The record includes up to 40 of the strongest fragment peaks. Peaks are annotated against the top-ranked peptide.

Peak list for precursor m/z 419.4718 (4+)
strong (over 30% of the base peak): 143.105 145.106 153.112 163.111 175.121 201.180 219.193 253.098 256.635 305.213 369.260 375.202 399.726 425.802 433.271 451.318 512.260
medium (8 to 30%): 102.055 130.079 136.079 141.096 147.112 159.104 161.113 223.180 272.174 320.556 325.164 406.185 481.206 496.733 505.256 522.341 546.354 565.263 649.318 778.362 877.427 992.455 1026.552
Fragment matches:
y1 +R	175.121
y3 +AE	375.202
y4 +H	512.260
y4^2	256.635
y5 +H	649.318
y5^2	325.164
y6 +Q[Deamidated]	778.362
y7 +V	877.427
y8 +D	992.455
y8^2	496.733
y9^2 +H	565.263
b1 +[iTRAQ8plex]-Q	433.271
b2 +L	546.354
b4^2 +HD	399.726
b6 +VQ[Deamidated]	1026.552
internal HDVQ[Deamidated]	481.206
imm E	102.055
intact tag	305.213
Candidates: {"[iTRAQ8plex]-QLHDVQ[Deamidated]HHAER": 0.99}
Mods: an iTRAQ 8-plex tag on the N-terminus and deamidation on Q6
Elemental formula: C64[13C]7H111N24[15N]O22
Monoisotopic mass: 1673.8541 Da
Backbone bonds with an ion: 9 of 10
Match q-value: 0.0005
Precursor neutral mass: 1673.858 Da

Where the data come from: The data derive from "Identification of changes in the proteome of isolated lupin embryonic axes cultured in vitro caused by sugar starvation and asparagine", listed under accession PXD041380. The study covers Lupinus albus and Lupinus mutabilis. Experimental condition: material: embryonic axes; time: 96 h in vitro culture; medium: Heller medium. The peptides result from digestion with trypsin. The spectra were recorded on Q Exactive.